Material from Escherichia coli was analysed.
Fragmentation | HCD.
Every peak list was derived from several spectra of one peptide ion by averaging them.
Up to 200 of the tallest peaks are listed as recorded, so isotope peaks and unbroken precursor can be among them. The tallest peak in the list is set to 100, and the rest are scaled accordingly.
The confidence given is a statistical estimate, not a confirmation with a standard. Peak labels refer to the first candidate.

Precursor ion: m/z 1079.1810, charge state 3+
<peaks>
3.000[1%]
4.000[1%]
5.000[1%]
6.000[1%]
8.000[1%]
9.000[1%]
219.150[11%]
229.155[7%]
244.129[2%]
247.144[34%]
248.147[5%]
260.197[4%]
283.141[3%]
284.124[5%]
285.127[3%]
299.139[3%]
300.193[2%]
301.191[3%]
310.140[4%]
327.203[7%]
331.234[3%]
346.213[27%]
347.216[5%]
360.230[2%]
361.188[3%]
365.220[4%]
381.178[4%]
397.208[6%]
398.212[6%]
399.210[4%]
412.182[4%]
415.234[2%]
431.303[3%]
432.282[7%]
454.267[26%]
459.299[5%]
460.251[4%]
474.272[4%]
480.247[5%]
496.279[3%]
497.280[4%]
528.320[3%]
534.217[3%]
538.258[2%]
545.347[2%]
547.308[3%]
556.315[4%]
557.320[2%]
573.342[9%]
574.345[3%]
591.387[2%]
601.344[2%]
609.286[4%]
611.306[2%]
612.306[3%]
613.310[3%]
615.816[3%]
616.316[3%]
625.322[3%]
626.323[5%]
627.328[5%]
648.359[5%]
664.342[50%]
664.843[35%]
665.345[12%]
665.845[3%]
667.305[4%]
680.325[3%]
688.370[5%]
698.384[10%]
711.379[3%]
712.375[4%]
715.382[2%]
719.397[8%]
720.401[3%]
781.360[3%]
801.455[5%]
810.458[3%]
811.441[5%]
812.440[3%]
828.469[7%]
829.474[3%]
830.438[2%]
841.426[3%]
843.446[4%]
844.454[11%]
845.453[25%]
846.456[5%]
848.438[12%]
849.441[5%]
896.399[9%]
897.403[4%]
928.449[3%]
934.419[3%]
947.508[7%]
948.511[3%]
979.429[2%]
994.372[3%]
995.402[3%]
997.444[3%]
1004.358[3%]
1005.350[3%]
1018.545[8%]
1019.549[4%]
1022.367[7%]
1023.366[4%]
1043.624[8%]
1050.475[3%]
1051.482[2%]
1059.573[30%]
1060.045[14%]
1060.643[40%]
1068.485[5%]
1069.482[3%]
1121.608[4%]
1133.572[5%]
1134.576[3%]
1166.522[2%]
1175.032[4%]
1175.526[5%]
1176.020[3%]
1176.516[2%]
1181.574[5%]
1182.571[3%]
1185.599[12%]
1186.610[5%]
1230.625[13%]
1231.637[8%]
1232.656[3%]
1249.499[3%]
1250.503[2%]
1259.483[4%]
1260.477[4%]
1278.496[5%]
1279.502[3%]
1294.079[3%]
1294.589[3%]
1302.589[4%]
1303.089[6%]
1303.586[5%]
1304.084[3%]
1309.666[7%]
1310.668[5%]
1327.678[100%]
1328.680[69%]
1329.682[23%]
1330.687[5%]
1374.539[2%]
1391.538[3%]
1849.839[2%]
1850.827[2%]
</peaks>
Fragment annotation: a2 219.150, internal GVS 244.129, b2 247.144, b2 13C 248.147, y2 260.197, internal PDA 284.124, internal PPD 310.140, internal VIN 327.203, y3 331.234, b3 360.230, internal PPDA 381.178, y4 432.282, b4 474.272, internal PPDAV 480.247, y5 547.308, internal PPDAVE 609.286, y12²⁺ 615.816, y12²⁺ 13C 616.316, y6 648.359, y13²⁺ 664.342, y13²⁺ 13C 664.843, y13²⁺ 13C2 665.345, y13²⁺ 13C3 665.845, b7-H2O 711.379, b7-NH3 712.375, y7 719.397, y7 13C 720.401, y8 848.438, y8 13C 849.441, y9 947.508, y9 13C 948.511, y10 1018.545, y10 13C 1019.549, y11 1133.572, y11 13C 1134.576, y12 1230.625, y12 13C 1231.637, y12 13C2 1232.656, y13-H2O 1309.666, y13-H2O 13C 1310.668, y13 1327.678, y13 13C 1328.680, y13 13C2 1329.682, y13 13C3 1330.687
Assignment: FVINPGTPNA(+42.05)EC(+57.02)GVSYC(+57.02)PPDAVEATDTALK
Confidence in the match: firm, 99%
Alternatives: n/a
Chemical formula: C141H219N35O48S2
Calculated monoisotopic mass: 3234.5213 Da
Matched intensity: 49%
Bonds covered: 15 of 29